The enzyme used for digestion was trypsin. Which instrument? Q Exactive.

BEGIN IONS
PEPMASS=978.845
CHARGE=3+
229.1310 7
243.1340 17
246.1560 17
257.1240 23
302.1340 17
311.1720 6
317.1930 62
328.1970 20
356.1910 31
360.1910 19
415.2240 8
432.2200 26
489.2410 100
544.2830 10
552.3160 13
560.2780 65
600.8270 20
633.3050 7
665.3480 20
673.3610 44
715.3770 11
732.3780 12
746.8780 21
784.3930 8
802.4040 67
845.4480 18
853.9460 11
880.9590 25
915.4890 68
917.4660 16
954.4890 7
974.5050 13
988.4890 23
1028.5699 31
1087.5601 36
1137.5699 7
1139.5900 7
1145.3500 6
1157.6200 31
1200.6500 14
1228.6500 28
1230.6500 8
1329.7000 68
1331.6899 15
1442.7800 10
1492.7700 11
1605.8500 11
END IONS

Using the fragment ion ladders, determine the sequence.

With m/z 978.845 and charge 3+, the precursor has a neutral mass of 2933.513 Da.

Reading the y ions from the C-terminus, with water plus a proton (19.018) as the start:
y2 246.1560: +227.1382 = tentatively A + R, or L/I + N, or Q + V, order unknown
y3 317.1930: +71.0370 = A
y4 432.2200: +115.0270 = tentatively D
y5 489.2410: +57.0210 = G
y6 560.2780: +71.0370 = A
y7 673.3610: +113.0830 = L/I
y8 802.4040: +129.0430 = E
y9 915.4890: +113.0850 = L/I
y10 1028.5699: +113.0809 = L/I
y11 1157.6200: +129.0501 = E
y12 1228.6500: +71.0300 = A
y14 1442.7800: +214.1300 = tentatively L/I + T, order unknown
Subtract the last y ion from the whole peptide (MH+): 1491.74 = unidentified residues

b-ion series, N-terminus onward, starting at 1.007 (a proton):
b ion 356.1910: +355.1837 = unidentified residues
b ion 552.3160: +196.1250 = tentatively P + V, order unknown
b ion 715.3770: +163.0610 = Y
b ion 917.4660: +202.0890 = tentatively A + M, or C + V, or T + T, order unknown
b ion 988.4890: +71.0230 = A
b ion 1087.5601: +99.0711 = V
b ion 1200.6500: +113.0899 = L/I
b ion 1329.7000: +129.0500 = E
b ion 1492.7700: +163.0700 = Y
b ion 1605.8500: +113.0800 = L/I

Between the cleavages of b 1605.8500 and y 1228.6500, by the precursor mass: 101.03 = T

So far the sequence reads [355.1837][196.1250]Y[202.0890]AVLEYLTAELLELAG[115.0270]A[227.1382], with masses in place of the unread parts. I and L are not distinguished.

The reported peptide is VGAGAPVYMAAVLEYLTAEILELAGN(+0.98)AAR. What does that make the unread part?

VGAGA weighs 355.186, for the gap of 355.1837.
PV weighs 196.121, for the gap of 196.1250.
MA weighs 202.078, for the gap of 202.0890.
N(+0.98) weighs 115.027, for the gap of 115.0270.
AR weighs 227.138, for the gap of 227.1382.
The whole peptide comes to 2933.521 Da, against 2933.513 measured.

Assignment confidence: 0.99
Annotated peaks: 229.1310 y2-NH3+, 243.1340 int LE, 246.1560 y2+, 257.1240 int GAGA, 302.1340 int TAE, 317.1930 y3+, 328.1970 a5+, 356.1910 b5+, 360.1910 int PVY, 432.2200 y4+, 489.2410 y5+, 552.3160 b7+, 560.2780 y6+, 633.3050 int PVYMAA, 665.3480 y13++, 673.3610 y7+, 715.3770 b8+, 784.3930 y8-H2O+, 802.4040 y8+, 915.4890 y9+, 917.4660 b10+, 988.4890 b11+, 1028.5699 y10+, 1087.5601 b12+, 1139.5900 y11-H2O+, 1157.6200 y11+, 1200.6500 b13+, 1228.6500 y12+, 1329.7000 b14+, 1442.7800 y14+, 1492.7700 b15+, 1605.8500 b16+